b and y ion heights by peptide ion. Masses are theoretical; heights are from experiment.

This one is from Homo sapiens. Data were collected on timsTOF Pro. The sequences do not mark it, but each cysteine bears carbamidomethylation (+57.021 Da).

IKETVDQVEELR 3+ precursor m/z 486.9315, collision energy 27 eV
645.36 100 <y(5)>
417.25 68 <y(3)>
546.29 60 <y(4)>
288.20 53 <y(2)>
571.34 53 <b(5)>
686.37 53 <b(6)>
472.28 48 <b(4)>
1088.56 42 <y(9)>
371.23 39 <b(3)>
1217.60 35 <y(10)>
773.42 32 <y(6)>
814.43 32 <b(7)>

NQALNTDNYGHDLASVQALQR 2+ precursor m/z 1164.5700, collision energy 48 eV
615.36 100 <y(5)>
487.30 80 <y(4)>
1100.61 80 <y(10)>
427.23 72 <b(4)>
985.58 62 <y(9)>
314.15 60 <b(3)>
243.11 56 <b(2)>
801.46 55 <y(7)>
1294.69 55 <y(12)>
1527.68 55 <b(14)>
757.35 47 <b(7)>
1228.53 29 <b(11)>
872.49 22 <y(8)>
541.27 21 <b(5)>

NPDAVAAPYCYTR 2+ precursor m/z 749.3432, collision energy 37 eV
1001.45 100 <y(8)>
859.38 42 <y(6)>
398.17 31 <b(4)>
1100.52 29 <y(9)>
1171.56 23 <y(10)>
568.27 22 <b(6)>
497.24 20 <b(5)>
639.31 19 <b(7)>
930.41 17 <y(7)>
599.26 17 <y(4)>
762.32 16 <y(5)>
1286.58 13 <y(11)>

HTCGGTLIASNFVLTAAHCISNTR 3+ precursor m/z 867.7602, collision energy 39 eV
444.21 100 <y(7)^2>
786.90 79 <b(15)^2>
750.36 77 <y(6)>
822.41 70 <b(16)^2>
911.44 67 <b(9)>
671.85 66 <y(12)^2>
1006.48 66 <b(19)^2>
736.37 65 <b(14)^2>
679.83 61 <b(13)^2>
887.42 57 <y(7)>
840.40 55 <b(8)>
1243.62 53 <y(11)>
1029.49 52 <y(9)>
1073.56 43 <y(20)^2>
802.40 40 <y(14)^2>
958.45 23 <y(8)>
1106.54 17 <b(21)^2>